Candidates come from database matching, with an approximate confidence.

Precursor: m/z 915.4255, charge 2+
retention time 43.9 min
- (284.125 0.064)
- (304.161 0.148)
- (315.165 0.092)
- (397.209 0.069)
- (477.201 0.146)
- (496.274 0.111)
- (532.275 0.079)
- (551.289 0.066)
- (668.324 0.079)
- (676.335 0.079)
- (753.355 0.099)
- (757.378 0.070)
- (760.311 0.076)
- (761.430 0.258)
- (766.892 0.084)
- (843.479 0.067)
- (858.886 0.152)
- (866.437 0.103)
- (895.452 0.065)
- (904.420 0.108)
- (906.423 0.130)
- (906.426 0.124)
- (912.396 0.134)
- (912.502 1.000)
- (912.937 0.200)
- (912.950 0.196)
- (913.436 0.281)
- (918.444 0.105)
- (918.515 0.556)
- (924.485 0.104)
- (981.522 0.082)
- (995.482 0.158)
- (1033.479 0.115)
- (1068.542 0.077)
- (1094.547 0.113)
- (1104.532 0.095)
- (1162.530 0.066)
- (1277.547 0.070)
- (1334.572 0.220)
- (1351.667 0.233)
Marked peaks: 304.161 y2, 532.275 y4, 918.444 y8, 1033.479 y9, 1162.530 y10, 1277.547 y11, 1334.572 y12, 858.886 y16++, 397.209 b4, 496.274 b5, 668.324 b7, 912.396 b9, 906.423 p-H2O++, 284.125 int PAD
Ranking:
- LPADVGDEN[+0.9840]GETVIDER | 0.99
Mods: deamidation on N9
Chemical formula: C75H120N20O33
Error: +2.1 ppm
Explained intensity: 25%
Bond coverage: 9 of 16
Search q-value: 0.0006
Measured neutral mass: 1828.836 Da
Residues whose order the peaks leave open: P2-D4, G10-V13, I14-D15, E16-R17

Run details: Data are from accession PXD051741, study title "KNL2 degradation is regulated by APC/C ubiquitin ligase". The sample under study is from Arabidopsis thaliana. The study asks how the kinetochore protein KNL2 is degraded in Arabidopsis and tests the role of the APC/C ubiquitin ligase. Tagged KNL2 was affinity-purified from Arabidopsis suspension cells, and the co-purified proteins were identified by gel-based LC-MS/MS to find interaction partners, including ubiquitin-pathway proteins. The sample: extract: IgG bead affinity purification, in-gel tryptic digest. Digestion protease: trypsin. Analysis was carried out on maXis.